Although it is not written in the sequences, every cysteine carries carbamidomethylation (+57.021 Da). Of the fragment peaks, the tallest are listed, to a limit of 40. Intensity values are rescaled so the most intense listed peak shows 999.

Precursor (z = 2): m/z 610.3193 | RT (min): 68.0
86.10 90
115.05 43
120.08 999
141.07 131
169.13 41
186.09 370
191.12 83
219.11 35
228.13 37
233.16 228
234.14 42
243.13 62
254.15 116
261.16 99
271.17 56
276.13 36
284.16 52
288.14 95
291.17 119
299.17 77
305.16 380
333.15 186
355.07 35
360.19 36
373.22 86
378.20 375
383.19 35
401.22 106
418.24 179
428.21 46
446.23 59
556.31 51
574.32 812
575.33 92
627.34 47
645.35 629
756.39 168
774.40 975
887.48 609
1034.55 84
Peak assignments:
234.14,y2
291.17,y3
378.20,y4
574.32,y6
645.35,y7
774.40,y8
887.48,y9
1034.55,y10
115.05,b2
186.09,b3
333.15,b4
360.19,y4-H2O
556.31,y6-H2O
627.34,y7-H2O
756.39,y8-H2O
305.16,a4
191.12,AF-CO internal
219.11,AF internal
233.16,FL-CO internal
243.13,LE internal
261.16,FL internal
276.13,GAF internal
284.16,PVS internal
428.21,PVSGS internal
86.10,imm. L/I
120.08,imm. F
Peptide: GGAFLEAPVSGSK, 0.99
Modifications: none
Calculated mass: 1218.6245 Da
Precursor error: -0.3 ppm
Share of listed intensity explained: 85%
Cleavages seen: 9 of 12
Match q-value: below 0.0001
Organism: Chlamydomonas reinhardtii
Neutral mass: 1218.624 Da

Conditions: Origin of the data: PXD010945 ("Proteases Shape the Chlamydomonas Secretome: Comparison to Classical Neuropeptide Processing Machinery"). Taxon: Chlamydomonas reinhardtii. The protein sample was treated with trypsin for digestion. Acquired on Orbitrap Fusion.